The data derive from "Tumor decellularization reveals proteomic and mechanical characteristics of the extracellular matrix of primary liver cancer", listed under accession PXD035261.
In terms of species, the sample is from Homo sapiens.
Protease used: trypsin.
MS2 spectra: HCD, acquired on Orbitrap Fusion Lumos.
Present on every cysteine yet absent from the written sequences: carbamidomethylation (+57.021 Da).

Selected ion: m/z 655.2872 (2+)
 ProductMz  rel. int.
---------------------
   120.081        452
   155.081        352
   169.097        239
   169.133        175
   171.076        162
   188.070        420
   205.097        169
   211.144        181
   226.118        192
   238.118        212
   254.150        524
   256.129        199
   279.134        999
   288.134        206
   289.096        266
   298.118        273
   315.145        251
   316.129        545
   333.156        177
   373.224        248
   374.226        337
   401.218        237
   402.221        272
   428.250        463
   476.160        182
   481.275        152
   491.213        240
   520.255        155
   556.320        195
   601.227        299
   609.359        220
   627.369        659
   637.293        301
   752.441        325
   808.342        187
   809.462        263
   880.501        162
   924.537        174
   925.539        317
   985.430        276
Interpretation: EWVSPAFCQW
Confidence: strong
Mods: only the fixed ones | Formula: C62H80N14O16S | Calculated monoisotopic mass: 1308.5597 Da | Cleavages seen: 4 of 9 | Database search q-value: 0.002 | From protein: Mast cell carboxypeptidase A (CPA3, P15088) | Residues: 179-188 | Organism: Homo sapiens | Cleavage: one end was not made by the enzyme | Order not shown by the fragments: E1-W2, V3-S4, P5-C8
Matched peaks: imm(F) = 120.081 | y1 = 205.097 | a2 = 288.134 | b2-H2O = 298.118 | y2-H2O = 315.145 | b2 = 316.129 | y2 = 333.156 | y3-NH3 = 476.160 | y6 = 808.342